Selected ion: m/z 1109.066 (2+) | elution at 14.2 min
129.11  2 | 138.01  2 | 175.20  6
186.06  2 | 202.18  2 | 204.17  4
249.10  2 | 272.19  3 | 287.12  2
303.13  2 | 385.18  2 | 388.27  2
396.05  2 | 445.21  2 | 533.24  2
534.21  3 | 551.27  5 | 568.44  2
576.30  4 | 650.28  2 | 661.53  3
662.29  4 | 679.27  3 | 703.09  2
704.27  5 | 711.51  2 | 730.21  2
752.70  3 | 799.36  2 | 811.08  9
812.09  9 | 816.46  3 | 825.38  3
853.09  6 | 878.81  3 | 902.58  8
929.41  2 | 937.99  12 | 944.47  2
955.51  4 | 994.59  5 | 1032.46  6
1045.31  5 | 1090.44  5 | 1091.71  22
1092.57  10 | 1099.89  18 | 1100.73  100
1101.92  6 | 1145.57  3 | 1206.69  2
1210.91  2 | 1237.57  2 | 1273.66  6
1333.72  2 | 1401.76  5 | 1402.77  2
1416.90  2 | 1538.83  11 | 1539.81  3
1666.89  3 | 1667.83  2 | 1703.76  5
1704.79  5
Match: QTIAHQHQQLTNLQMAAQR
Est. probability: 0.99
Modifications: none; Formula: C92H153N33O29S; Calculated mass: 2216.1233 Da; Intensity explained: 36%; Backbone bonds with an ion: 15 of 18; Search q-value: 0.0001; Protein match: RRM domain-containing protein (XELAEV_18032548mg, A0A974CQ70); Observed mass: 2216.117 Da; Stretches of unproven order: T11-L13
What each peak is:
* 1099.89 = precursor-18^2
* 937.99 = y(16)^2
* 1538.83 = y(13)
* 902.58 = y(15)^2
* 175.20 = y(1)
* 1273.66 = y(11)
* 1032.46 = y(9)
* 1401.76 = y(12)
* 704.27 = y(6)
* 551.27 = b(5)
* 1045.31 = y(18)^2
* 994.59 = y(17)^2
* 662.29 = b(6)-17
* 576.30 = y(5)
* 1539.81 = y(13) M+1
* 679.27 = b(6)
* 1666.89 = y(14)
* 534.21 = b(5)-17
* 1145.57 = y(10)
* 816.46 = b(7)
* 661.53 = b(6)-18
* 944.47 = b(8)
* 1667.83 = y(14) M+1
* 1402.77 = y(12) M+1
* 445.21 = y(4)
* 533.24 = b(5)-18
* 303.13 = y(2)
* 202.18 = a(2)

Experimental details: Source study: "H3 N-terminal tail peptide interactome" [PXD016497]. Sample: Xenopus laevis. The digesting enzyme was trypsin. How were the spectra acquired? On Orbitrap Fusion, using HCD. Low-resolution MS/MS; allow 0.5 m/z on fragment masses.